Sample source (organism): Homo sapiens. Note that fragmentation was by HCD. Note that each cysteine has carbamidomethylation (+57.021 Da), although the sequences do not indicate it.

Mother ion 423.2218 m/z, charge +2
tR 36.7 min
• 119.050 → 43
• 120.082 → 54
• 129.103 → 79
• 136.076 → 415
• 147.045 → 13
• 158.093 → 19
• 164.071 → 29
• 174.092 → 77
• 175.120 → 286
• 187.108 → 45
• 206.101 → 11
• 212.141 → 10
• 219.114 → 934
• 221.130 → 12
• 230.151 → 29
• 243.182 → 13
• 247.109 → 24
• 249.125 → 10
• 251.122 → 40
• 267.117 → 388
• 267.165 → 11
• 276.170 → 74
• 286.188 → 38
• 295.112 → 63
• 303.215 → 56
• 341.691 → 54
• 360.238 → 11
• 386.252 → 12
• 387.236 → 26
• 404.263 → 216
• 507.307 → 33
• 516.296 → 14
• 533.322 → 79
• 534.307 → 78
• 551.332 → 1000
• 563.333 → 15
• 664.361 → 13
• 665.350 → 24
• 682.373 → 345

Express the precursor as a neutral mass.
844.429 Da, the result of (m/z minus 1.00728) times 2.

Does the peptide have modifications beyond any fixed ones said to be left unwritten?
No reportable modification.

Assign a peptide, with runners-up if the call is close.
{"YMFTKR": 0.99}

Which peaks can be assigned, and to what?
551.332 (y4), 136.076 (imm. Y), 267.117 (a2), 682.373 (y5), 175.120 (y1), 404.263 (y3), 533.322 (y4-H2O), 534.307 (y4-NH3), 276.170 (y4++), 295.112 (b2), 303.215 (y2), 341.691 (y5++), 120.082 (imm. F), 286.188 (y2-NH3), 230.151 (internal-TK), 387.236 (y3-NH3), 665.350 (y5-NH3), 158.093 (y1-NH3), 664.361 (y5-H2O), 386.252 (y3-H2O), 221.130 (internal-FT-CO), 267.165 (y4-H2O++), 249.125 (internal-FT), 212.141 (internal-TK-H2O)